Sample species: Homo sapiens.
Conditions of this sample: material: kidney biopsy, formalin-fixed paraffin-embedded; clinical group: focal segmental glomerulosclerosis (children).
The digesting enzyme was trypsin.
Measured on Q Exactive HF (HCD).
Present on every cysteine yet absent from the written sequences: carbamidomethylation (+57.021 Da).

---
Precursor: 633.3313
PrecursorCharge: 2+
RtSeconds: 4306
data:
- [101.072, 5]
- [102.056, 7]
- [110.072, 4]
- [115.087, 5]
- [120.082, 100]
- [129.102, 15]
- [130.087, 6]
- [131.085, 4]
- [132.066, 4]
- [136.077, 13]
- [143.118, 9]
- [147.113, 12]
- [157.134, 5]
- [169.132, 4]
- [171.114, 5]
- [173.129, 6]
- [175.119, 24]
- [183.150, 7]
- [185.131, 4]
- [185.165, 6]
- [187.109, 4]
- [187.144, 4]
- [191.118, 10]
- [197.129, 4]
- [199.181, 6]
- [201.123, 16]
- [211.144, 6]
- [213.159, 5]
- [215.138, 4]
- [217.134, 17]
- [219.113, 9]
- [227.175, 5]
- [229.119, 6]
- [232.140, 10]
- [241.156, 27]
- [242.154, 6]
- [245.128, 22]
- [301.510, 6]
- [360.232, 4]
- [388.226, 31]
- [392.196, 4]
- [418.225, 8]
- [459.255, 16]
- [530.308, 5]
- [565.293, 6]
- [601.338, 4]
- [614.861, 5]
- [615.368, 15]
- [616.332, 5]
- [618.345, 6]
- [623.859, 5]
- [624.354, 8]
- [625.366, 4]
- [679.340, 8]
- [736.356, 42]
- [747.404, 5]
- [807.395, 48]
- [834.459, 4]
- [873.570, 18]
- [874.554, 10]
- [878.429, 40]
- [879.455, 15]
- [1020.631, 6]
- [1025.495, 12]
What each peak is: {"120.082": "F immonium", "807.395": "y7", "736.356": "y6", "878.429": "y8", "388.226": "b3", "241.156": "b2", "175.119": "y1", "459.255": "b4", "1025.495": "y9", "232.140": "y2", "191.118": "FA-28 internal", "219.113": "FA internal", "418.225": "y3", "679.340": "y5", "565.293": "y4", "213.159": "a2", "530.308": "b5", "360.232": "a3"}
Match: (fo)-IVFAAGNFWGR
Certainty: 0.90
Alternative assignments: none in contention
PTMs: formylation on the N-terminus; Share of listed intensity explained: 54%; Backbone bonds with an ion: 9 of 10; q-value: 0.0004